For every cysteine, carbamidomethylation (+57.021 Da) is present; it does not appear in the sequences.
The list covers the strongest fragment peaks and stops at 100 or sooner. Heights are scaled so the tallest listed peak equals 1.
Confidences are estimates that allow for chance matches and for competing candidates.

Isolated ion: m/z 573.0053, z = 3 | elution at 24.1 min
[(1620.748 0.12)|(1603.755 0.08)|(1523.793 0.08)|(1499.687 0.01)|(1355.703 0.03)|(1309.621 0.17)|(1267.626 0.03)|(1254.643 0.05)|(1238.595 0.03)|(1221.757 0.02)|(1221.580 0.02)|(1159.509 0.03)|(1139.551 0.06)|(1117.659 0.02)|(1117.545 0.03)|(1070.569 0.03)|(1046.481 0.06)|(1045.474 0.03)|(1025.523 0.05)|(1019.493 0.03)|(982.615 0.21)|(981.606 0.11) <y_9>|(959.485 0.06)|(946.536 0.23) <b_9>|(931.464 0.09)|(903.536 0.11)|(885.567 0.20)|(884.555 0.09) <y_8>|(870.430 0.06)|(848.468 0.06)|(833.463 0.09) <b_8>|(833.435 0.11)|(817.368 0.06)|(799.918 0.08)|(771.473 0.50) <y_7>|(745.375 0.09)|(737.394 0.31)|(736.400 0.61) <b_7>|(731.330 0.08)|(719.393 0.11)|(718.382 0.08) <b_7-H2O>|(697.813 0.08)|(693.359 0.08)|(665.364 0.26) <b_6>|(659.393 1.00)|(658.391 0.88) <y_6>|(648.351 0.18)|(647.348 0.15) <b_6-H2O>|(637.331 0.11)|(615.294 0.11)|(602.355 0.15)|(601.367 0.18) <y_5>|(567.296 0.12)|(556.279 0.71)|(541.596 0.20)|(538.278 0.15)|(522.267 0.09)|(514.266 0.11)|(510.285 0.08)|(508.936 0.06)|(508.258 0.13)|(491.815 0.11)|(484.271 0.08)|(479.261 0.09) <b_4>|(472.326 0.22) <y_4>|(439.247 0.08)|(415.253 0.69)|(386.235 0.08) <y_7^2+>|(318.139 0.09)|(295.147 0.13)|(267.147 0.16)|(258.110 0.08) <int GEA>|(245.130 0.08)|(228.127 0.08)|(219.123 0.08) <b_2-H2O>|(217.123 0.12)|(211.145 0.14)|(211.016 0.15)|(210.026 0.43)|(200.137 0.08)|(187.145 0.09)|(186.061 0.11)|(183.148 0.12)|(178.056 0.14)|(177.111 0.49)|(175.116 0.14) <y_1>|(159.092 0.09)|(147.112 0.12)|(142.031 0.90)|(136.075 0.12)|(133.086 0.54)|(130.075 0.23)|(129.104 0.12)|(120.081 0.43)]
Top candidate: VHELSVAPLIGEAIIR [99%]
Mods: none
Chemical formula: C78H133N21O22
Monoisotopic mass: 1715.9934 Da
Bonds covered: 9 of 15
Protein match: Ribose-phosphate pyrophosphokinase (prs, A0AAW4HZV6)
Residues: 290-305

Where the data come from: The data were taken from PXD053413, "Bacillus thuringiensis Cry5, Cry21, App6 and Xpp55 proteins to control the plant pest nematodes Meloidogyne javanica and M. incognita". Origin (species): Bacillus thuringiensis. The proteins had been digested by trypsin. Spectra were acquired on TripleTOF 6600.